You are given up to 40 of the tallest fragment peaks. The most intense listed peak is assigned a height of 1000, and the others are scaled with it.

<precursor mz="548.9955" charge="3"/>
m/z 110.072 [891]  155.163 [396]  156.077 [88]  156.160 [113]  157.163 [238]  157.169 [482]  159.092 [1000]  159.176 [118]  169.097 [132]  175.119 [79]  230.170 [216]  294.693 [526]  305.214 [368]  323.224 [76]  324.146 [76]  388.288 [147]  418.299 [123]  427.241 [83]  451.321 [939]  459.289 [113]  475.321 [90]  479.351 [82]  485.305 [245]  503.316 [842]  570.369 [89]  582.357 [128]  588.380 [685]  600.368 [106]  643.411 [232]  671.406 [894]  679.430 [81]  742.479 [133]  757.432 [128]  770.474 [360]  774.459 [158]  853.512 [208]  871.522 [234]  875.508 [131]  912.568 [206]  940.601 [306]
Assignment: (+304.21)-PTPAVTWHK(+304.21) - very high
Modified residues: a TMTpro tag on the N-terminus and a TMTpro tag on K9
Calculated mass: 1643.9645 Da
Precursor error: +0.1 ppm
Explained intensity: 74%
Bond coverage: 7 of 8
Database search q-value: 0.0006
Protein: Titin (TTN, Q8WZ42)
Location: 23102-23110
Organism: Homo sapiens
Order not shown by the fragments: P1-T2
Peak labels: 110.072 -> imm H | 159.092 -> imm W | 169.097 -> int PA | 294.693 -> y(2)++ | 305.214 -> cleaved tag | 324.146 -> int WH | 451.321 -> y(1) | 475.321 -> a(2) | 485.305 -> b(2)-H2O | 503.316 -> b(2) | 570.369 -> y(2)-H2O | 582.357 -> b(3)-H2O | 588.380 -> y(2) | 600.368 -> b(3) | 643.411 -> a(4) | 671.406 -> b(4) | 742.479 -> a(5) | 757.432 -> y(3)-NH3 | 770.474 -> b(5) | 774.459 -> y(3) | 853.512 -> b(6)-H2O | 871.522 -> b(6) | 875.508 -> y(4)

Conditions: The origin of the sample is Homo sapiens. For digestion, trypsin was used. The spectra were recorded on Q Exactive HF-X. Multiply charged fragments may be listed at their singly charged m/z, since the data were charge-deconvoluted.